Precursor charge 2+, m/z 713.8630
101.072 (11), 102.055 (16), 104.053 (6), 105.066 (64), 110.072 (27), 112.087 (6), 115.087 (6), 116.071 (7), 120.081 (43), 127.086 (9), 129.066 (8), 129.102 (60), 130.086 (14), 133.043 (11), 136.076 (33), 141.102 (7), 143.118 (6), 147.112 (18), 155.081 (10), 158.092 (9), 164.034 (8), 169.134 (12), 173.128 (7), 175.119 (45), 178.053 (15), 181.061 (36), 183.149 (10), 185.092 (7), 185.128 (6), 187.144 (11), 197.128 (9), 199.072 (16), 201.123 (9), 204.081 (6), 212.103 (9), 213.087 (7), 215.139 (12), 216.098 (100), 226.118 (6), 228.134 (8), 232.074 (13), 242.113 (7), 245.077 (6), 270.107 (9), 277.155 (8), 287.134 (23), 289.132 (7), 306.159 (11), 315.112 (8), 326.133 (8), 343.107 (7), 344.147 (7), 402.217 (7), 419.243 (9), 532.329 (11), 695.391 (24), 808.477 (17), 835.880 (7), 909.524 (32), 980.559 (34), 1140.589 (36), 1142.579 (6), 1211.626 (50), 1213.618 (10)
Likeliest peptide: SQAC(cam)ATLYLLMR [99%]
Modified residues: carbamidomethylation on C4 | Monoisotopic mass: 1425.7108 Da | Matched intensity: 53% | Bond coverage: 10 of 11 | Observed mass: 1425.711 Da
Explained peaks:
m/z 216.10: b2
m/z 1211.63: y10
m/z 175.12: y1
m/z 1140.59: y9
m/z 980.56: y8
m/z 136.08: imm. Y
m/z 909.52: y7
m/z 695.39: y5
m/z 287.13: b3
m/z 808.48: y6
m/z 199.07: b2-NH3
m/z 232.07: AC(cam) internal
m/z 215.14: TL internal
m/z 133.04: imm. C(cam)
m/z 532.33: y4
m/z 101.07: imm. Q
m/z 187.14: TL-CO internal
m/z 306.16: y2
m/z 419.24: y3
m/z 197.13: TL-H2O internal
m/z 158.09: y1-NH3
m/z 270.11: b3-NH3
m/z 277.16: LY internal
m/z 402.22: y3-NH3
m/z 289.13: y2-NH3
m/z 104.05: imm. M
m/z 112.09: imm. R-NH3
m/z 204.08: AC(cam)-CO internal

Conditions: The sample material stems from Homo sapiens. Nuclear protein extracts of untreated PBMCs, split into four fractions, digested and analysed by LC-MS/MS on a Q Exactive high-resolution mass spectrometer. Sample conditions: material: peripheral blood mononuclear cells; treatment: untreated control; extract: nuclear proteins; method: Q Exactive LC-MS/MS. The digesting enzyme was trypsin. Tandem mass spectra were obtained by HCD.